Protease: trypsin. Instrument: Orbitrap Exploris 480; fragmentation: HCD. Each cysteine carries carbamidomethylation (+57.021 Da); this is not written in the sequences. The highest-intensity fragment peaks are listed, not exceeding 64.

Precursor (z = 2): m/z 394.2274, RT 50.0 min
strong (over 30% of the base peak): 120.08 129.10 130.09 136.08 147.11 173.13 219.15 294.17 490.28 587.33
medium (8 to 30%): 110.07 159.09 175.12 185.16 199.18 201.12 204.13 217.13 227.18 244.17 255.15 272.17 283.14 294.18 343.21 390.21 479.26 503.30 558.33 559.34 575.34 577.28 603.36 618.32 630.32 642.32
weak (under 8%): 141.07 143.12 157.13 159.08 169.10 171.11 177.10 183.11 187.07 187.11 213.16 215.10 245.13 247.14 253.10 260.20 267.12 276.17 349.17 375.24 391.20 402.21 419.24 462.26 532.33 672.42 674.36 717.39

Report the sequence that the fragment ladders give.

The precursor at m/z 394.2274, charge 2+, has a neutral mass of 786.440 Da.

The y ladder begins at 19.018 (water plus a proton) and is read from the C-terminus:
y1 175.12: +156.10 = R
y2 272.17: +97.05 = P
y3 343.21: +71.04 = A
y4 490.28: +147.07 = F
y5 587.33: +97.05 = P
y6 674.36: +87.03 = S
Taking the last y ion from MH+ leaves 113.09 = L/I

LSPFAPR is the matched peptide, and its calculated mass is 786.439 Da. Caveat: nothing in these steps tells L from I.

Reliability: high, 99%
Fragment ions:
y1: 175.12
y2: 272.17
y3: 343.21
y4: 490.28
y5: 587.33
y5^2: 294.17
y6: 674.36
b2: 201.12
y2-NH3: 255.15
b2-H2O: 183.11
a2: 173.13
imm F: 120.08